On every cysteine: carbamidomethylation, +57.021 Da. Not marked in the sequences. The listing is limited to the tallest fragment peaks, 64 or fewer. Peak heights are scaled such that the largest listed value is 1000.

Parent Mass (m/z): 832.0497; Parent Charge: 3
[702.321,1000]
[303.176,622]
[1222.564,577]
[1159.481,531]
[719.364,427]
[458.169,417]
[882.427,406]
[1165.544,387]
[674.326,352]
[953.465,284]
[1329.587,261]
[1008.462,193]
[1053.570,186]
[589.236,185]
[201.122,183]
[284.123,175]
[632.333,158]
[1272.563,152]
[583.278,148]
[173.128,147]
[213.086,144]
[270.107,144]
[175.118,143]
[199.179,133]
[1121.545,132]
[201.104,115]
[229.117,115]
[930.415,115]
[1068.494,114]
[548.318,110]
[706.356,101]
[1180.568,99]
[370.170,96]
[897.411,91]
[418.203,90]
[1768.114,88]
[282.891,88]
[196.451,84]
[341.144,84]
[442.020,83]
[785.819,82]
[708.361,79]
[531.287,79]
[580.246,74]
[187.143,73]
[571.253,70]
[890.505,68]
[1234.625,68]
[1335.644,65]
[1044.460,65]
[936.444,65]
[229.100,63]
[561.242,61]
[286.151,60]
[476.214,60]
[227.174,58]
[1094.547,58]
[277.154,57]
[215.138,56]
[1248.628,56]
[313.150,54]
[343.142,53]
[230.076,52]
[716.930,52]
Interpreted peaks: y1 = 175.118 | y2 = 303.176 | y3 = 418.203 | y4 = 531.287 | y5 = 632.333 | y6 = 719.364 | y7 = 882.427 | y8 = 953.465 | y9 = 1068.494 | y10 = 1165.544 | y10 2+ = 583.278 | y11 = 1222.564 | y12 = 1335.644 | b5 = 589.236 | b6 = 702.321 | b8 = 930.415 | b9 = 1044.460 | b10 = 1159.481 | b10 2+ = 580.246 | b11 = 1272.563 | b12 = 1329.587 | y2-NH3 = 286.151 | y8-NH3 = 936.444 | a5 = 561.242 | a6 = 674.326 | internal TL-CO = 187.143 | internal PM-CO = 201.104 | internal DL-CO = 201.122 | internal PD = 213.086 | internal TL = 215.138 | internal PM = 229.100 | internal DL = 229.117 | internal ND = 230.076 | internal GPD = 270.107 | internal PDA = 284.123 | internal GPDA = 341.144 | internal PMN = 343.142 | internal PMND = 458.169 | internal PMNDL = 571.253
Top candidate: GDREMIPMNDLGPDAYSTLDQR
ID confidence: firm, 99%
Mass error: +0.3 ppm
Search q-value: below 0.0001
Protein: Catenin delta 1 (CTNND1, A0A671YXH2)
Position in protein: 858-879
Protein's organism: Sparus aurata

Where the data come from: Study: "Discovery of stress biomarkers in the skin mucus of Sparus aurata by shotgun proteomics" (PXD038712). Sample organism: Sparus aurata. Conditions of this sample: material: skin mucus; treatment: hypoxia. The digestion used trypsin. Instrument | Q Exactive.